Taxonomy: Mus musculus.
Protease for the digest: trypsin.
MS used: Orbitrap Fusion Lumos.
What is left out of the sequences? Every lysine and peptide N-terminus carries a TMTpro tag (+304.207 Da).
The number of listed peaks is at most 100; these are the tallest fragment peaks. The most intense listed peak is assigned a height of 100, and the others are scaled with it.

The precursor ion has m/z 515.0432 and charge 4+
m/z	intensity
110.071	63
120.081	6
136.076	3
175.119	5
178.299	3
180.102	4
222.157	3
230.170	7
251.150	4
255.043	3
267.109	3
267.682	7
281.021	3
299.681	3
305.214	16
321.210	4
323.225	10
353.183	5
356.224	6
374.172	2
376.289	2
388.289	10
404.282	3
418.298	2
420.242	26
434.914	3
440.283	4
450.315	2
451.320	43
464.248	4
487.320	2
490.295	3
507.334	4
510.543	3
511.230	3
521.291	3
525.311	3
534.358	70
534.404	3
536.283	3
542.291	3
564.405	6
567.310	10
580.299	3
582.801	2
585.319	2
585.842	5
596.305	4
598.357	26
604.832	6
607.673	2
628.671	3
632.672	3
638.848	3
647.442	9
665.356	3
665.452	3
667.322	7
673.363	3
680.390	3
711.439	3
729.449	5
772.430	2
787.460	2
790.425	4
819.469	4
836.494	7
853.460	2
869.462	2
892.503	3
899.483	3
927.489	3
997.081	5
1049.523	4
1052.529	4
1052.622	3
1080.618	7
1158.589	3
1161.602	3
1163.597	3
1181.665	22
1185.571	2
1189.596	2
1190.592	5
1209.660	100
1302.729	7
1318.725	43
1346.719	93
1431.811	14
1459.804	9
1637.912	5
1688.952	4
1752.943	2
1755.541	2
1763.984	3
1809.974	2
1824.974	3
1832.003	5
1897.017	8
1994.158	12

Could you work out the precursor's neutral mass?
2056.144 Da, where the mass equals 4 times (m/z − 1.00728).

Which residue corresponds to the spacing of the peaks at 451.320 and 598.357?
Between the peaks lies a gap of 147.037, matching methionine (M) with oxidation, for which the residue mass is 147.035.

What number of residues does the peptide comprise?
Its length is 11 residues.

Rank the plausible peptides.
DFLRPFEHIM(ox)K, probability 0.99

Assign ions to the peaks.
110.071 = Imm-H, 120.081 = Imm-F, 251.150 = internal-HI, 267.109 = internal-EH, 267.682 = y2-CH4SO^2, 299.681 = y2^2, 305.214 = whole tag, 356.224 = y3^2, 374.172 = internal-PFE, 420.242 = b1, 451.320 = y1, 510.543 = precursor-H2O^4, 511.230 = internal-PFEH, 534.358 = y2-CH4SO, 536.283 = b10^3, 567.310 = b2, 598.357 = y2, 647.442 = y3-CH4SO, 665.356 = b8-NH3^2, 680.390 = b3, 711.439 = y3, 787.460 = y10-CH4SO^2, 819.469 = y10^2, 836.494 = b4, 1052.622 = a6, 1080.618 = b6, 1181.665 = a7, 1209.660 = b7, 1318.725 = a8, 1346.719 = b8, 1431.811 = a9, 1459.804 = b9, 1637.912 = y10